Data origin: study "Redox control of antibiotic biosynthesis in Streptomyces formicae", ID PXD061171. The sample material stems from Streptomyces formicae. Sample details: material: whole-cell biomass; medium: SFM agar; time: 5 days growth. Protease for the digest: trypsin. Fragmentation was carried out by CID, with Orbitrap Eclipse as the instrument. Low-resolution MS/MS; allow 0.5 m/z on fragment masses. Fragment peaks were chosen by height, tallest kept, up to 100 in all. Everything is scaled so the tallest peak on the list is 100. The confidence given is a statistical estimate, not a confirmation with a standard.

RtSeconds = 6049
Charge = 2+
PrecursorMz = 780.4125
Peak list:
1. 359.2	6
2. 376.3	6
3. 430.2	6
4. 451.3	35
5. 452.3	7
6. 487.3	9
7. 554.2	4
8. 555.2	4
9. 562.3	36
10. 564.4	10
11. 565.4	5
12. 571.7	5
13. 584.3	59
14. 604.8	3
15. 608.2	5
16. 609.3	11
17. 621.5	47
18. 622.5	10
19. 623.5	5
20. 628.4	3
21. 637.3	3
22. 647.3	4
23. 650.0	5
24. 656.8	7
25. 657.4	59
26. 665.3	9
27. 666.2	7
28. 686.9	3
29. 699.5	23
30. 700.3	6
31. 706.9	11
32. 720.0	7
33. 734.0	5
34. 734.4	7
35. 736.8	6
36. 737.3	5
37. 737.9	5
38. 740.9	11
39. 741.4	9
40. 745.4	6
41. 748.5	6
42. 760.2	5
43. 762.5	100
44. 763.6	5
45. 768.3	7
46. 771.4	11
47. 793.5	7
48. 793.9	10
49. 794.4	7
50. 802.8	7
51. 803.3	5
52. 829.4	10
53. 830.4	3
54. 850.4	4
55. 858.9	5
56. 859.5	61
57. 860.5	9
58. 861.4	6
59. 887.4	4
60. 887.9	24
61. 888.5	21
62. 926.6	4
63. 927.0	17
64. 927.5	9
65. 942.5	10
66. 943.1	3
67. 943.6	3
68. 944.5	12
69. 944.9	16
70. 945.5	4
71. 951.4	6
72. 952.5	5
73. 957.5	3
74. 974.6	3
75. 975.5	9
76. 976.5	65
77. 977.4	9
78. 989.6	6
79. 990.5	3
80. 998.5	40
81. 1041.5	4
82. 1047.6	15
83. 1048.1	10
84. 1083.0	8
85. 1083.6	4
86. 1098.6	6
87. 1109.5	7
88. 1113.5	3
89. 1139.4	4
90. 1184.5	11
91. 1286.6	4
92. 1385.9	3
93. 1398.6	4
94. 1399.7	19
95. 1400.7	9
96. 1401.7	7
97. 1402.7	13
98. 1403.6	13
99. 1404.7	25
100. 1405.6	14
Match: [TMTpro]-AADWIDYFVR [0.99]
PTMs: a TMTpro tag on the N-terminus
Theoretical neutral mass: 1558.8105 Da
Error: -0.0 ppm
Matched intensity: 23%
Bonds covered: 7 of 9
Residues whose order the peaks leave open: Y7-F8, V9-R10
Fragment annotation: [(376.3, "b1"), (562.3, "b3"), (584.3, "y4"), (699.5, "y5"), (700.3, "y5 M+1"), (748.5, "b4"), (771.4, "prec-H2O^2"), (976.5, "b6"), (977.4, "b6 M+1"), (998.5, "y7"), (1113.5, "y8"), (1184.5, "y9"), (1286.6, "b8")]